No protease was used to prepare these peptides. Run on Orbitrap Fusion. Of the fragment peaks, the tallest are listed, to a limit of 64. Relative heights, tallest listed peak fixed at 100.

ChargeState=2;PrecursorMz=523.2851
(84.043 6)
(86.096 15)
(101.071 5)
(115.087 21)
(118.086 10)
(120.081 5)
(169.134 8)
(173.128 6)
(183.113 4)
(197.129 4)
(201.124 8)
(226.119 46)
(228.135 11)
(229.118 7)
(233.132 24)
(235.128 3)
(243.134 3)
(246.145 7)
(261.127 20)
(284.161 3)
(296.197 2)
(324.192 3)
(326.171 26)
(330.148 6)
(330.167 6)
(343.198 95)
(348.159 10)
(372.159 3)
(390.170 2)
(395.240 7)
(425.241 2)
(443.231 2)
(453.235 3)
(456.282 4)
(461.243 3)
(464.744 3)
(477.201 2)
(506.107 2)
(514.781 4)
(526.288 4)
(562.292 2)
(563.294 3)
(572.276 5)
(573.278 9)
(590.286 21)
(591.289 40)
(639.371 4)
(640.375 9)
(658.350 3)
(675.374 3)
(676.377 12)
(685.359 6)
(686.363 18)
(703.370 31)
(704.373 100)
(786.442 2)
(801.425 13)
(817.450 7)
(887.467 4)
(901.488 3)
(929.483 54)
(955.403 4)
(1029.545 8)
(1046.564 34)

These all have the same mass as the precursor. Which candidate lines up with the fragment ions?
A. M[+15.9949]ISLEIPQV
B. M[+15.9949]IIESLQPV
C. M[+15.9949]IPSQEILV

Option A.

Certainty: 99%
Fragment ions:
y3 343.198
b6 703.370
y3-NH3 326.171
a2 233.132
b5 590.286
b2 261.127
Imm-L/I 86.096
y2-H2O 228.135
b3 348.159
y1 118.086
y2-NH3 229.118
y2 246.145
int SLE 330.167
b6-H2O 685.359
Imm-E-H2O 84.043
b3-H2O 330.148
Imm-Q 101.071
b5-H2O 572.276
b6-CH4SO 639.371
b5-CH4SO 526.288
y4 456.282
b2-CH4SO 197.129
b4 461.243
a6 675.374
b3-CH4SO 284.161
b4-H2O 443.231
a5 562.292